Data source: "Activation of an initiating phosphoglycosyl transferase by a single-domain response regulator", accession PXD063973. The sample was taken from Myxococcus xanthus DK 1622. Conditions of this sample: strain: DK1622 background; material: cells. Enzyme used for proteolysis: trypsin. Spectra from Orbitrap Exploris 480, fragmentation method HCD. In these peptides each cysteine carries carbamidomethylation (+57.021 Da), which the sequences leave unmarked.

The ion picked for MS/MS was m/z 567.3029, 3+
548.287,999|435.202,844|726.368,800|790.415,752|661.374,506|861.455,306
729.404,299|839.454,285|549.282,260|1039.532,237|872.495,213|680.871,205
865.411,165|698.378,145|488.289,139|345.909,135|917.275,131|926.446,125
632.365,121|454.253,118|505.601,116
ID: LPVSEAELAELIMER [0.90]
Modified residues: none | Matched intensity: 71% | From protein: TIGR04552 family protein (MXAN_4858, Q1D2V7) | Position in protein: 166-180 | Taxon: Myxococcus xanthus | Order taken from the database: L1-E7, M13-R15
Annotation: 435.202 is y3, 548.287 is y4, 661.374 is y5, 698.378 is a7, 726.368 is b7, 790.415 is y6, 839.454 is b8, 861.455 is y7, 1039.532 is b10